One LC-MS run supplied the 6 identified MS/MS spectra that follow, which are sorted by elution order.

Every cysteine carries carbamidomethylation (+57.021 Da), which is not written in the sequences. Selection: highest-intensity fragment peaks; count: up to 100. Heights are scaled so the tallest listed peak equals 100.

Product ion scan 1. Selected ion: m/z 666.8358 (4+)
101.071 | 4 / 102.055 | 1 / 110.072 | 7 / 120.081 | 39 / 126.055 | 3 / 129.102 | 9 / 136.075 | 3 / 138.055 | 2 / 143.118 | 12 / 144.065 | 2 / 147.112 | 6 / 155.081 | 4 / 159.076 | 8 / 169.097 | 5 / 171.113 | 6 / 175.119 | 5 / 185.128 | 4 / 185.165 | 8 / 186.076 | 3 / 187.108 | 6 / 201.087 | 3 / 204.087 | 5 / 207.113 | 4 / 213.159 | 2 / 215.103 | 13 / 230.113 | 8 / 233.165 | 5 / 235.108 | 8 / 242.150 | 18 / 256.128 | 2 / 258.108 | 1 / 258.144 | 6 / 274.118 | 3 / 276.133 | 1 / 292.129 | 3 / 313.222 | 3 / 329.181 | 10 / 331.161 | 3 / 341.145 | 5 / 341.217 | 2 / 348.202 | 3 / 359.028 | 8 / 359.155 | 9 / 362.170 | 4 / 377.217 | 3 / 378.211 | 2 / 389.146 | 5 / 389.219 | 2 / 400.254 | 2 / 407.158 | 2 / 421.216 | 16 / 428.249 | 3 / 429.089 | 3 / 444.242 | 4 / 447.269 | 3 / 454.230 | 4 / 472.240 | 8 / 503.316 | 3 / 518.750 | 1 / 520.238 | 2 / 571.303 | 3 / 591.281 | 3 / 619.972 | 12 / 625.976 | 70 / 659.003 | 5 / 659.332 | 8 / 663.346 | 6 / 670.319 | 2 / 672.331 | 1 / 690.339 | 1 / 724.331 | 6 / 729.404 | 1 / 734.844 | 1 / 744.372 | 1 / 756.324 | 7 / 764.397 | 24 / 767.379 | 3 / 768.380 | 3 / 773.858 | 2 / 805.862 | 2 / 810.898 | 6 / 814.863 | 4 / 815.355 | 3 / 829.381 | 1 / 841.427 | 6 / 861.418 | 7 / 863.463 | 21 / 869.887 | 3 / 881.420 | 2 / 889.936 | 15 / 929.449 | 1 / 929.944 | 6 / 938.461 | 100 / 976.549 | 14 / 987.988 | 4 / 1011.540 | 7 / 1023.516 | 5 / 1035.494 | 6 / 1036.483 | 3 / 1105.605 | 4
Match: VDFSGIAVPGTSSSRPQHPGQQQQR
Conf.: very strong, 99%
Matched intensity: 61%
Bonds covered: 12 of 24
Protein match: Protein DDI1 homolog 1 (DDI1, Q8WTU0)
Organism: Homo sapiens
Neutral mass: 2663.314 Da
Annotated peaks: 101.071 [imm Q]; 110.072 [imm H]; 120.081 [imm F]; 143.118 [internal-GI-CO]; 155.081 [internal-PG]; 159.076 [internal-GT]; 171.113 [internal-GI]; 175.119 [y(1)]; 185.128 [internal-IA]; 187.108 [a(2)]; 207.113 [internal-FS-CO]; 215.103 [b(2)]; 235.108 [internal-FS]; 242.150 [internal-GIA]; 256.128 [internal-PGT]; 258.144 [internal-SGI]; 274.118 [internal-FSG-H2O]; 292.129 [internal-FSG]; 329.181 [internal-SGIA]; 341.217 [internal-GIAV]; 362.170 [b(3)]; 407.158 [internal-DFSG]; 421.216 [y(7) 2+]; 625.976 [y(17) 3+]; 659.003 [y(18) 3+]; 659.332 [y(18) 3+ isotope]; 670.319 [y(5)-NH3]; 672.331 [b(7)-H2O]; 690.339 [b(7)]; 744.372 [y(6)]; 767.379 [y(13) 2+]; 768.380 [y(22) 3+]; 810.898 [y(14) 2+]; 841.427 [y(7)]; 861.418 [y(15) 2+]; 881.420 [y(16)-NH3 2+]; 889.936 [y(16) 2+]; 929.449 [y(17)-H2O 2+]; 929.944 [y(17)-NH3 2+]; 938.461 [y(17) 2+]; 987.988 [y(18) 2+]; 1023.516 [y(19) 2+]

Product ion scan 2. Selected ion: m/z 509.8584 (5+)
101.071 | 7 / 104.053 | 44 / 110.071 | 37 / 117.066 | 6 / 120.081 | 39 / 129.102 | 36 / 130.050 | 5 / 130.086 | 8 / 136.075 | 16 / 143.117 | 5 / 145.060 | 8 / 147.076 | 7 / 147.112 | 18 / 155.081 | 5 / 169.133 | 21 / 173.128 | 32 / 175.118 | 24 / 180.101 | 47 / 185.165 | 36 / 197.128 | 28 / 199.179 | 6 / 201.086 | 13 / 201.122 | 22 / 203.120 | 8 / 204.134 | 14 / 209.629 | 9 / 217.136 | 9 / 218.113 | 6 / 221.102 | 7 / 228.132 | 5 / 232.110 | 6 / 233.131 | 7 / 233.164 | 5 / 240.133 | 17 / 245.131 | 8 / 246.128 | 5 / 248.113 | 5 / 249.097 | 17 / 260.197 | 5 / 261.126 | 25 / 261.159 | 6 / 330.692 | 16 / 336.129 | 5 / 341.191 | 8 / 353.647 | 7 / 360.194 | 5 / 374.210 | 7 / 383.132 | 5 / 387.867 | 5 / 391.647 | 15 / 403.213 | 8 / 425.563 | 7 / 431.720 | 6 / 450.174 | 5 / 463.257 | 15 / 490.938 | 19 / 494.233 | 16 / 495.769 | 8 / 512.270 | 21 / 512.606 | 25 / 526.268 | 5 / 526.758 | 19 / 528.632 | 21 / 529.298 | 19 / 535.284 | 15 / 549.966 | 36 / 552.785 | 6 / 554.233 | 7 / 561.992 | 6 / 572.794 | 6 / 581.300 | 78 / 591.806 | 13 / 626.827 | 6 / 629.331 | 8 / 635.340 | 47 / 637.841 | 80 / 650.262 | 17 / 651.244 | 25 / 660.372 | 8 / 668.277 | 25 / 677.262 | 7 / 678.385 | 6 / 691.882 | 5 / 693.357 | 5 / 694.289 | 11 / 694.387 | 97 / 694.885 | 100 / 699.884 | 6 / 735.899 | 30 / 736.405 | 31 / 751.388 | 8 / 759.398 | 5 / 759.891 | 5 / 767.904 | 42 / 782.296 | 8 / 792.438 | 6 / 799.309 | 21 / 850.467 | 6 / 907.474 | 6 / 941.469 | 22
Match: QHSNSNMVIM(+15.99)LIGNKSDLESRR
Conf.: very strong, 99%
Matched intensity: 55%
Bonds covered: 14 of 21
Protein match: Ras-related protein Rab-2A (RAB2A, P61019)
Organism: Homo sapiens
Neutral mass: 2544.256 Da
Annotated peaks: 101.071 [a(1)]; 104.053 [imm M]; 110.071 [imm H]; 175.118 [y(1)]; 209.629 [y(3) 2+]; 233.131 [internal-IM(+15.99)-CO]; 248.113 [b(2)-H2O]; 249.097 [b(2)-NH3]; 261.126 [internal-IM(+15.99)]; 330.692 [y(5) 2+]; 336.129 [b(3)-NH3]; 360.194 [internal-VIM(+15.99)]; 374.210 [internal-IM(+15.99)L]; 387.867 [y(10) 3+]; 391.647 [b(7)-NH3 2+]; 425.563 [y(11) 3+]; 431.720 [y(7) 2+]; 450.174 [b(4)-NH3]; 463.257 [y(12) 3+]; 495.769 [y(8) 2+]; 512.270 [y(13) 3+]; 512.606 [y(13) 3+ isotope]; 549.966 [y(14) 3+]; 552.785 [y(9) 2+]; 554.233 [b(5)]; 572.794 [y(10)-NH3 2+]; 581.300 [y(10) 2+]; 629.331 [y(11)-NH3 2+]; 637.841 [y(11) 2+]; 650.262 [b(6)-H2O]; 651.244 [b(6)-NH3]; 660.372 [y(5)]; 668.277 [b(6)]; 694.387 [y(12) 2+]; 694.885 [y(12) 2+ isotope]; 735.899 [y(13)-CH4SO 2+]; 736.405 [y(13)-CH4SO 2+ isotope]; 759.398 [y(13)-NH3 2+]; 767.904 [y(13) 2+]; 782.296 [b(7)-NH3]; 799.309 [b(7)]

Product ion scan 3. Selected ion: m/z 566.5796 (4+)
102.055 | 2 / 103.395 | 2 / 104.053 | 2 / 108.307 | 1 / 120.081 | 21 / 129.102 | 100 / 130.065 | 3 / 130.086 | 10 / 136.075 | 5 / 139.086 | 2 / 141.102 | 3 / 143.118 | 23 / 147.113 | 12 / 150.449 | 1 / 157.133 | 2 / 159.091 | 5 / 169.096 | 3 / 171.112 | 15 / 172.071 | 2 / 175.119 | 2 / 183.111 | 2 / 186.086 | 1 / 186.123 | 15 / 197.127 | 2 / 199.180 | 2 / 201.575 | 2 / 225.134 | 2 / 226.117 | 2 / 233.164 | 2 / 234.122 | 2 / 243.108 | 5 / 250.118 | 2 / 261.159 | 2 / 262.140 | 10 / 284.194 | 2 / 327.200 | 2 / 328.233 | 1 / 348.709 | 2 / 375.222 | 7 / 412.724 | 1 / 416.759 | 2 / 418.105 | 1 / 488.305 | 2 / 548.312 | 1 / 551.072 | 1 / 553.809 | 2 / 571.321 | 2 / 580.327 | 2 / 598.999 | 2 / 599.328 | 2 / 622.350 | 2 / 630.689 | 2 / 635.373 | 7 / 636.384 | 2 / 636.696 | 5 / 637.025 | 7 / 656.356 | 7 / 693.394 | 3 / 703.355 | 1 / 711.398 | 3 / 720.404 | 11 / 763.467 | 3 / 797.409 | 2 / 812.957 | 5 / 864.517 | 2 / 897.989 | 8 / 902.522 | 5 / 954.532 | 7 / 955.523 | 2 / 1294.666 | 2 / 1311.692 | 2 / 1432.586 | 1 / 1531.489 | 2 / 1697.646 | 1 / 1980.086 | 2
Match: GKGILGNAIKWNFTKFLIDK
Conf.: very strong, 99%
Matched intensity: 68%
Bonds covered: 12 of 19
Protein match: Phospholipid hydroperoxide glutathione peroxidase GPX4 (GPX4, P36969)
Organism: Homo sapiens
Neutral mass: 2262.289 Da
Annotated peaks: 120.081 [imm F]; 129.102 [y(1)-H2O]; 130.086 [y(1)-NH3]; 147.113 [y(1)]; 159.091 [imm W]; 169.096 [b(2)-NH3]; 186.123 [b(2)]; 225.134 [b(3)-H2O]; 226.117 [b(3)-NH3]; 243.108 [internal-GNA]; 262.140 [y(2)]; 284.194 [internal-GIL]; 375.222 [y(3)]; 488.305 [y(4)]; 598.999 [y(15) 3+]; 599.328 [y(15) 3+ isotope]; 635.373 [y(5)]; 636.696 [y(16) 3+]; 637.025 [y(16) 3+ isotope]; 656.356 [y(10) 2+]; 693.394 [y(18) 3+]; 711.398 [y(11)-H2O 2+]; 720.404 [y(11) 2+]; 763.467 [y(6)]; 864.517 [y(7)]; 897.989 [y(15) 2+]; 954.532 [y(16) 2+]; 1294.666 [y(10)-NH3]; 1311.692 [y(10)]

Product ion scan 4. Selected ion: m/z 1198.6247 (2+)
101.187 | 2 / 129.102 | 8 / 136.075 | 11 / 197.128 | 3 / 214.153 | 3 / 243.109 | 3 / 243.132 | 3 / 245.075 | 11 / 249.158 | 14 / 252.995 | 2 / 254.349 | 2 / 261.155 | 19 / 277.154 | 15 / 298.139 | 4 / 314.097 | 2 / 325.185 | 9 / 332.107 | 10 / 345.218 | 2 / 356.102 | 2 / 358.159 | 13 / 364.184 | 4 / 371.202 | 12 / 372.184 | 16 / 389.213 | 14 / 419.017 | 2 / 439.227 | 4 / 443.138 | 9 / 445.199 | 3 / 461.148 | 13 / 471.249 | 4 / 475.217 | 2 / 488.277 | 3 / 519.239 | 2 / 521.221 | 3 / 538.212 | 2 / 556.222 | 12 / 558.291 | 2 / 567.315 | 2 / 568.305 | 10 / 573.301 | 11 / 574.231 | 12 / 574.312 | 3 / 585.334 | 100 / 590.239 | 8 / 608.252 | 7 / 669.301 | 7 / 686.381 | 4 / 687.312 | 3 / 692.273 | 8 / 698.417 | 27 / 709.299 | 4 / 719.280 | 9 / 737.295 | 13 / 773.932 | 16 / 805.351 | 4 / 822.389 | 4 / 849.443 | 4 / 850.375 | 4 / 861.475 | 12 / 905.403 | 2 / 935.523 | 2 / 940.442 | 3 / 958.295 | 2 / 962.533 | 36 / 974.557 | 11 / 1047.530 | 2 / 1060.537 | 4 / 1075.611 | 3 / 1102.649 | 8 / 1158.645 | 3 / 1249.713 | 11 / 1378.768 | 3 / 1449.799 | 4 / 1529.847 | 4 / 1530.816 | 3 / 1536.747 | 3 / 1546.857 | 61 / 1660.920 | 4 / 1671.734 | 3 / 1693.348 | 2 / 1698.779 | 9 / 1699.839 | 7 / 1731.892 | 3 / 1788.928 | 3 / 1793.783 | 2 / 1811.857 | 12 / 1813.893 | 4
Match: LYSEDELPAEFKLYLPVQNK
Conf.: very strong, 99%
Matched intensity: 72%
Bonds covered: 16 of 19
Protein match: Cilia- and flagella-associated protein 20 (CFAP20, Q9Y6A4)
Organism: Homo sapiens
Neutral mass: 2395.235 Da
Annotated peaks: 129.102 [y(1)-H2O]; 136.075 [imm Y]; 197.128 [internal-PV]; 243.109 [internal-QN]; 243.132 [internal-EL]; 245.075 [internal-ED]; 249.158 [a(2)]; 261.155 [y(2)]; 277.154 [b(2)]; 298.139 [internal-PAE]; 314.097 [internal-SED-H2O]; 325.185 [internal-PVQ]; 332.107 [internal-SED]; 358.159 [internal-DEL]; 364.184 [b(3)]; 371.202 [y(3)-H2O]; 372.184 [y(3)-NH3]; 389.213 [y(3)]; 439.227 [internal-PVQN]; 461.148 [internal-SEDE]; 471.249 [y(4)-NH3]; 475.217 [b(4)-H2O]; 488.277 [y(4)]; 568.305 [y(5)-NH3]; 573.301 [internal-PAEFK]; 585.334 [y(5)]; 590.239 [b(5)-H2O]; 608.252 [b(5)]; 686.381 [internal-PAEFKL]; 698.417 [y(6)]; 709.299 [a(6)]; 719.280 [b(6)-H2O]; 737.295 [b(6)]; 773.932 [y(13) 2+]; 850.375 [b(7)]; 861.475 [y(7)]; 974.557 [y(8)]; 1060.537 [y(18) 2+]; 1102.649 [y(9)]; 1249.713 [y(10)]; 1378.768 [y(11)]; 1449.799 [y(12)]; 1529.847 [y(13)-NH3]; 1546.857 [y(13)]

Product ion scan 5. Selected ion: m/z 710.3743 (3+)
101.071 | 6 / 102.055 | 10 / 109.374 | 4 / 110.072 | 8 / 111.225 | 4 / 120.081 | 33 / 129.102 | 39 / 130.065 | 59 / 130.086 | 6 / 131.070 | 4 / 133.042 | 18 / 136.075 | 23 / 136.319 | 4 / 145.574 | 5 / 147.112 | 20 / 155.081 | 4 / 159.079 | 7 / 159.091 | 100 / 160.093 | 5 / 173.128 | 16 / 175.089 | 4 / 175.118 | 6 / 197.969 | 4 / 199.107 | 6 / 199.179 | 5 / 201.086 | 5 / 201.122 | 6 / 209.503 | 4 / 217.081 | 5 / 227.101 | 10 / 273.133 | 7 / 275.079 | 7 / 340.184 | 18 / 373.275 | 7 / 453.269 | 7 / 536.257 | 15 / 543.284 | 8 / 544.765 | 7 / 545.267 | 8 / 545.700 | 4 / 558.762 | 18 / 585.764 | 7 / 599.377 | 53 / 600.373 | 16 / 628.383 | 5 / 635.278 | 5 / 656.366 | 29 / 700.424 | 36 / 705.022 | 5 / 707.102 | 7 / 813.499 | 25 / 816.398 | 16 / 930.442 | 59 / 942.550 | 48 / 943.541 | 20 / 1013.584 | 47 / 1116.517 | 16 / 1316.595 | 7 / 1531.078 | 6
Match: SERVALCNWAELTPELLK
Conf.: very strong, 99%
Matched intensity: 67%
Bonds covered: 12 of 17
Protein match: Ropporin-1B (ROPN1B, Q9BZX4)
Organism: Homo sapiens
Neutral mass: 2128.101 Da
Annotated peaks: 102.055 [imm E]; 129.102 [y(1)-H2O]; 130.086 [y(1)-NH3]; 133.042 [imm C(cam)]; 147.112 [y(1)]; 159.091 [imm W]; 160.093 [imm W isotope]; 199.107 [internal-TP]; 201.086 [internal-AE]; 217.081 [b(2)]; 227.101 [internal-PE]; 275.079 [internal-CN]; 340.184 [internal-PEL]; 373.275 [y(3)]; 453.269 [internal-PELL]; 543.284 [b(5)]; 558.762 [b(9) 2+]; 585.764 [b(10)-NH3 2+]; 599.377 [y(5)]; 656.366 [b(6)]; 700.424 [y(6)]; 813.499 [y(7)]; 816.398 [b(7)]; 930.442 [b(8)]; 942.550 [y(8)]; 1013.584 [y(9)]; 1116.517 [b(9)]; 1316.595 [b(11)]

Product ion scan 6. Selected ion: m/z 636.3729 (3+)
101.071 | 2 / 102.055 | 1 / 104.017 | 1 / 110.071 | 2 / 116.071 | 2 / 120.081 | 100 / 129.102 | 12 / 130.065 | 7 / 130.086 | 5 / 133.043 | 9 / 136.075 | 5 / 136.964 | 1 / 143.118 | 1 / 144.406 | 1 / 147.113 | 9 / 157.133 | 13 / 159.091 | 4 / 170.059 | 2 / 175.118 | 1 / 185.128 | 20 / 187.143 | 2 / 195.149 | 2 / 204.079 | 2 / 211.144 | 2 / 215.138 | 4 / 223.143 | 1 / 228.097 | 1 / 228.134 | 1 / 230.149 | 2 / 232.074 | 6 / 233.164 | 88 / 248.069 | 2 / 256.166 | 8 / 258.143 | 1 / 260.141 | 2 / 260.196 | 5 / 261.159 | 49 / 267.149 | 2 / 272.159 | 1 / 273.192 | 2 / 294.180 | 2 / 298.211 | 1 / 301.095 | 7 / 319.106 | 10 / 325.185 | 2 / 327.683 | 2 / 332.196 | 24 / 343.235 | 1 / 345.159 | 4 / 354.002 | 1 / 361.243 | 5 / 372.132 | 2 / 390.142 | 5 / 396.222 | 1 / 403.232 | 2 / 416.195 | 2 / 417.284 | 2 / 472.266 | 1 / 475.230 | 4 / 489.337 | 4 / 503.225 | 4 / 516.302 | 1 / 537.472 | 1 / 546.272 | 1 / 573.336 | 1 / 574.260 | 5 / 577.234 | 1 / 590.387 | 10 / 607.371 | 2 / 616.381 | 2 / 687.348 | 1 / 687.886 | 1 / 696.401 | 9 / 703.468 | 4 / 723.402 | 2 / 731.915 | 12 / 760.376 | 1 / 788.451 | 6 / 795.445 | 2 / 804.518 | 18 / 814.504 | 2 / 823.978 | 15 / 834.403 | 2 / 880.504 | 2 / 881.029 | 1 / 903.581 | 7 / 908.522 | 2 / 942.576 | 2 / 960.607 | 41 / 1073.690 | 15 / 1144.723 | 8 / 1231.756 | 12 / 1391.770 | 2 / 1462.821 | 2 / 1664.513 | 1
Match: FLALACSALGVTITKTLK
Conf.: very strong, 99%
Matched intensity: 86%
Bonds covered: 17 of 17
Neutral mass: 1906.097 Da
Annotated peaks: 120.081 [imm F]; 129.102 [y(1)-H2O]; 130.086 [y(1)-NH3]; 133.043 [imm C(cam)]; 147.113 [y(1)]; 157.133 [internal-LA-CO]; 185.128 [internal-LA]; 187.143 [internal-TI-CO]; 204.079 [internal-AC-CO]; 215.138 [internal-TI]; 230.149 [internal-TK]; 232.074 [internal-AC]; 233.164 [a(2)]; 248.069 [internal-CS]; 256.166 [internal-ALA]; 258.143 [internal-GVT]; 260.196 [y(2)]; 261.159 [b(2)]; 272.159 [internal-SAL]; 298.211 [internal-LAL]; 301.095 [internal-ACS-H2O]; 319.106 [internal-ACS]; 332.196 [b(3)]; 343.235 [y(3)-H2O]; 345.159 [internal-LAC]; 361.243 [y(3)]; 390.142 [internal-ACSA]; 416.195 [internal-ALAC]; 489.337 [y(4)]; 590.387 [y(5)]; 607.371 [y(12)-H2O 2+]; 616.381 [y(12) 2+]; 687.886 [y(13)-NH3 2+]; 696.401 [y(13) 2+]; 703.468 [y(6)]; 723.402 [y(14)-NH3 2+]; 731.915 [y(14) 2+]; 788.451 [y(15) 2+]; 804.518 [y(7)]; 823.978 [y(16) 2+]; 834.403 [b(8)]; 880.504 [y(17) 2+]; 903.581 [y(8)]; 960.607 [y(9)]; 1073.690 [y(10)]; 1144.723 [y(11)]; 1231.756 [y(12)]; 1391.770 [y(13)]; 1462.821 [y(14)]

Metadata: The sample originates from Homo sapiens. Recorded for this sample: material: ejaculated spermatozoa. The protease here was trypsin. Which fragmentation method? HCD.